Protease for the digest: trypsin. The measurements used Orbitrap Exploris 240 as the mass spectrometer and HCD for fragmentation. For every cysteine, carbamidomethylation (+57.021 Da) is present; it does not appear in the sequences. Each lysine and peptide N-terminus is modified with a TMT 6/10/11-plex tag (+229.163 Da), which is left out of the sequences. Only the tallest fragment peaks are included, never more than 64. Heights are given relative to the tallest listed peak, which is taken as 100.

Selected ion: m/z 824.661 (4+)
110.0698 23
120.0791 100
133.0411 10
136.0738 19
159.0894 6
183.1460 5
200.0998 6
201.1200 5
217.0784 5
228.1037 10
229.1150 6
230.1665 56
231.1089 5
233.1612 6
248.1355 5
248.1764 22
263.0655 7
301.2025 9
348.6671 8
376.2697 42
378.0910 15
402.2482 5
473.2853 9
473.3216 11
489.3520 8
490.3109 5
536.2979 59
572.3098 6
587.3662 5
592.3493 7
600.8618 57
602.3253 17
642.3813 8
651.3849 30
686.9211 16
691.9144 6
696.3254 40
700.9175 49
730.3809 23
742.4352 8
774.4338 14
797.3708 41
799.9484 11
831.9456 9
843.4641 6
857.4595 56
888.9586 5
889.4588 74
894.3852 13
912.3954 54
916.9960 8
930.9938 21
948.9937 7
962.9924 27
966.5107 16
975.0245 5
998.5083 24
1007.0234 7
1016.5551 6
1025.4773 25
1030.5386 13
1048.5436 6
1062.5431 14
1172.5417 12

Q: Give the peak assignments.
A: y1 +K at 376.2697; y2 +C at 536.2979; y3 +C at 696.3254; y3++ at 348.6671; y4 +T at 797.3708; y5 +D at 912.3954; y6 +L at 1025.4773; y7 +F at 1172.5417; b1 +A at 301.2025; b2 +T at 402.2482; b3 +A at 473.2853; b4 +E at 602.3253; b5 +Q at 730.3809; b6 +L at 843.4641; b7++ +K at 600.8618; b8++ +T at 651.3849; b9++ +V at 700.9175; b10++ +M(ox) at 774.4338; b11++ +D at 831.9456; b12++ +D at 889.4588; b13++ +F at 962.9924; b14++ +A at 998.5083; b15++ +Q at 1062.5431; y5-H2O at 894.3852; b7-NH3++ at 592.3493; b8-H2O++ at 642.3813; b9-H2O++ at 691.9144; internal AQ at 200.0998; internal TV at 201.1200; internal DT at 217.0784; internal LD at 229.1150; internal M(ox)D at 263.0655; internal M(ox)DD at 378.0910; imm F at 120.0791; imm C(cam) at 133.0411; cleaved tag at 230.1665

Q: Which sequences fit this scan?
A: ATAEQLKTVM(ox)DDFAQFLDTCCK
P(correct): 99%
Also possible: n/a

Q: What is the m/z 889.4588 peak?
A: Ion b12++ is the peak at m/z 889.4588: the first 12 residues (ATAEQLKTVMDD), charge 2+.

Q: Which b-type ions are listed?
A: b1, b2, b3, b4, b5, b6, b7, b8, b9, b10, b11, b12, b13, b14 and b15.